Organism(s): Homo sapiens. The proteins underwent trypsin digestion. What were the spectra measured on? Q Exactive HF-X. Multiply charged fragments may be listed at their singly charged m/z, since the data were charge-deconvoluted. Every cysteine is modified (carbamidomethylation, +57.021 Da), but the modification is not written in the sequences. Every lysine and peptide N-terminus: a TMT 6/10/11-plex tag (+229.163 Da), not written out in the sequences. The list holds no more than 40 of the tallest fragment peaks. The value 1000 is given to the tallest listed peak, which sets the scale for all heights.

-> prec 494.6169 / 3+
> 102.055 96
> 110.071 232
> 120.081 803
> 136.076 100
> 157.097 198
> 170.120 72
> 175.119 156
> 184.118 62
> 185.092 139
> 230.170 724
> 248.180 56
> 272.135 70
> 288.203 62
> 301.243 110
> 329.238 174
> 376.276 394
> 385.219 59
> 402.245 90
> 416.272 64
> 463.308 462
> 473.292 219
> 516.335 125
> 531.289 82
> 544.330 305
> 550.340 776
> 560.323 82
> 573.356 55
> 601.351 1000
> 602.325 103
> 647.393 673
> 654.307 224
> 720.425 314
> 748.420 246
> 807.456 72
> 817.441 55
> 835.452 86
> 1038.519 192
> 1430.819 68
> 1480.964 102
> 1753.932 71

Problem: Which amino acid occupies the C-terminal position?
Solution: K, lysine.

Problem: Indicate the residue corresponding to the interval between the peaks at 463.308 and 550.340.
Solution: A difference of 87.032 is observed; it matches serine (S), residue mass 87.032.

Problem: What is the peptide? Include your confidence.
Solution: VSGAGFSPSSK
P(correct): 0.99

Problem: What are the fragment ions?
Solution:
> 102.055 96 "none"
> 110.071 232 "none"
> 120.081 803 "Imm-F"
> 136.076 100 "none"
> 157.097 198 "internal-SP-CO"
> 170.120 72 "none"
> 175.119 156 "none"
> 184.118 62 "none"
> 185.092 139 "internal-SP"
> 230.170 724 "tag ion"
> 248.180 56 "none"
> 272.135 70 "none"
> 288.203 62 "none"
> 301.243 110 "a1"
> 329.238 174 "b1"
> 376.276 394 "y1"
> 385.219 59 "none"
> 402.245 90 "none"
> 416.272 64 "b2"
> 463.308 462 "y2"
> 473.292 219 "b3"
> 516.335 125 "a4"
> 531.289 82 "none"
> 544.330 305 "b4"
> 550.340 776 "y3"
> 560.323 82 "none"
> 573.356 55 "a5"
> 601.351 1000 "b5"
> 602.325 103 "none"
> 647.393 673 "y4"
> 654.307 224 "none"
> 720.425 314 "a6"
> 748.420 246 "b6"
> 807.456 72 "a7"
> 817.441 55 "b7-H2O"
> 835.452 86 "b7"
> 1038.519 192 "none"
> 1430.819 68 "none"
> 1480.964 102 "none"
> 1753.932 71 "none"